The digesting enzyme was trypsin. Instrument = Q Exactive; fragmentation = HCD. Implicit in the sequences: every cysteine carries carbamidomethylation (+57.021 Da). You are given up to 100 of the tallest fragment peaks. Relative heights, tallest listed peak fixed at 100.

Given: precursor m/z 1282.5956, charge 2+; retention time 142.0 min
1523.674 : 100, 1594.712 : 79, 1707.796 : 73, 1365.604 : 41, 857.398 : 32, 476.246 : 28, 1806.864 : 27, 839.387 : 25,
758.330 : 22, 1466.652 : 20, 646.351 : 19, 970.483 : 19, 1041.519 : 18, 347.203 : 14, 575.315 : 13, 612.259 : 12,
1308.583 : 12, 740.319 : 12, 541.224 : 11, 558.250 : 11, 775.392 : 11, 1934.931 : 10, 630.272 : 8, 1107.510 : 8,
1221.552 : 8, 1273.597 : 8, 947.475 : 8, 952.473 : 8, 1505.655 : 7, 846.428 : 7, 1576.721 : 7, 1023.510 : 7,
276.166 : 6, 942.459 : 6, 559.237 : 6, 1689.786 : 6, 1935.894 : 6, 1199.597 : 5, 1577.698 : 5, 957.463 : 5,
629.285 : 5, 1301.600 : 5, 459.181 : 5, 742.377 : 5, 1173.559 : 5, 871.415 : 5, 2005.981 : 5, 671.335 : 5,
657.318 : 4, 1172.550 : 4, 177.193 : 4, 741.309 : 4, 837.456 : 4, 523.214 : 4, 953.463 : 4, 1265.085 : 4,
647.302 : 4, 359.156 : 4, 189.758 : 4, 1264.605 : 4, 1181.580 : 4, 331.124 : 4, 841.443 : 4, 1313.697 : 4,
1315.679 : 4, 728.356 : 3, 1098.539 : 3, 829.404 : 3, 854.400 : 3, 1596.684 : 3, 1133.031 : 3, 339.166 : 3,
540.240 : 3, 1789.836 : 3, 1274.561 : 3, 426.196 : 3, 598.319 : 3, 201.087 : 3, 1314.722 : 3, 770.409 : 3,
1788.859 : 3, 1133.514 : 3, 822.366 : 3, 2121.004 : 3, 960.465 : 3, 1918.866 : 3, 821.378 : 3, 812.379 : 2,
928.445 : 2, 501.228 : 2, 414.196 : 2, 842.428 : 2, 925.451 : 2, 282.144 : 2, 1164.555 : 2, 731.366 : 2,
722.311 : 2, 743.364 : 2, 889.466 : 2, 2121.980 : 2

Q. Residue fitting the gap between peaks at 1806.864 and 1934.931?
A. Gap 128.067: glutamine (Q), residue mass 128.059.

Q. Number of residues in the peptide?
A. 26 residues in total.

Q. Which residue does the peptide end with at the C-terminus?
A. Arginine, R.

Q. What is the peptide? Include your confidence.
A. EAVGSDAQVLAGTGSNCTAEAVEATR
How sure: very strong, 99%

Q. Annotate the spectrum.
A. 276.166 (y2 +TR); 347.203 (y3 +A); 476.246 (y4 +E); 575.315 (y5 +V); 646.351 (y6 +A); 775.392 (y7 +E); 846.428 (y8 +A); 947.475 (y9 +T); 1107.510 (y10 +C); 1221.552 (y11 +N); 1308.583 (y12 +S); 1365.604 (y13 +G); 1466.652 (y14 +T); 1523.674 (y15 +G); 1594.712 (y16 +A); 1707.796 (y17 +L); 854.400 (y17++); 1806.864 (y18 +V); 1934.931 (y19 +Q); 1133.031 (y23++); 201.087 (b2 +EA); 559.237 (b6); 630.272 (b7 +A); 758.330 (b8 +Q); 857.398 (b9 +V); 970.483 (b10 +L); 1041.519 (b11 +A); 1098.539 (b12 +G); 1199.597 (b13 +T); 829.404 (y8-NH3); 1505.655 (y15-H2O); 1577.698 (y16-NH3); 1689.786 (y17-H2O); 1788.859 (y18-H2O); 1173.559 (y24-H2O++); 282.144 (b3-H2O); 339.166 (b4-H2O); 426.196 (b5-H2O); 541.224 (b6-H2O); 612.259 (b7-H2O); 740.319 (b8-H2O); 741.309 (b8-NH3); 839.387 (b9-H2O); 952.473 (b10-H2O); 953.463 (b10-NH3); 1023.510 (b11-H2O); 1181.580 (b13-H2O); 1273.597 (parent-H2O++); 331.124 (internal GSDA); 359.156 (internal VGSD); 414.196 (internal DAQV)

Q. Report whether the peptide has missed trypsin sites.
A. No missed cleavages.